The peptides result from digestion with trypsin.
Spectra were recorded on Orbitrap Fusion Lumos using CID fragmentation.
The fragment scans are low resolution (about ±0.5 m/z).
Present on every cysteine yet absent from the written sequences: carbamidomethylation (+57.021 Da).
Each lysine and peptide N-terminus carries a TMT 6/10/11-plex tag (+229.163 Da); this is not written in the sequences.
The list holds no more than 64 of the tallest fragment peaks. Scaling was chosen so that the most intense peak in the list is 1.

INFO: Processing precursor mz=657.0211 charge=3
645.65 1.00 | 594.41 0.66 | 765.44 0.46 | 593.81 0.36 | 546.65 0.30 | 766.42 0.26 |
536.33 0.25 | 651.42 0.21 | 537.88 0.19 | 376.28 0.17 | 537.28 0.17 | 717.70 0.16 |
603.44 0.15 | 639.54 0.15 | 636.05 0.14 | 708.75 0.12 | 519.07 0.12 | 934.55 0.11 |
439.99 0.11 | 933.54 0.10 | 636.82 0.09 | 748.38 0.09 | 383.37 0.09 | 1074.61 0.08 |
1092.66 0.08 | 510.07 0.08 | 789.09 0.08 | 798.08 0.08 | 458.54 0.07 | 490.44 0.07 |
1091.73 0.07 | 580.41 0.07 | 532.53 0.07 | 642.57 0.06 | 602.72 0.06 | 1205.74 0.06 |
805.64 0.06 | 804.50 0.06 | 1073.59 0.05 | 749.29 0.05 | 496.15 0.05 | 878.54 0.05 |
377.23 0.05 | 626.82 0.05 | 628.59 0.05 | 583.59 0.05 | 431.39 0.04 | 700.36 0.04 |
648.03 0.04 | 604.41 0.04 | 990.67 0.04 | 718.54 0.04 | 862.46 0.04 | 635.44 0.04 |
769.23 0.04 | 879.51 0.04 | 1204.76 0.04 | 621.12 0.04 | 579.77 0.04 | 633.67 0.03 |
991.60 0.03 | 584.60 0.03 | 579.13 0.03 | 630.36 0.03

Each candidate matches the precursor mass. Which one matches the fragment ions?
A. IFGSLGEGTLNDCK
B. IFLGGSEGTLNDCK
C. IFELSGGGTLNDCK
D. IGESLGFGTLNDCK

B fits best.

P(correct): 0.99
Fragment ions: y4 = 765.44, b10-H2O^2+ = 593.81, b9^2+ = 546.65, y4 isotope = 766.42, y2 = 536.33, y1 = 376.28, b12^2+ = 717.70, b3 = 603.44, y7^2+ = 519.07, y5^2+ = 439.99, b7 = 933.54, y4-NH3 = 748.38, y4^2+ = 383.37, b9 = 1091.73, b6 = 804.50, b9-H2O = 1073.59, y4-NH3 isotope = 749.29, y5 = 878.54, y1 isotope = 377.23, y9^2+ = 626.82, b3 isotope = 604.41, b8 = 990.67, y5 isotope = 879.51, b10 = 1204.76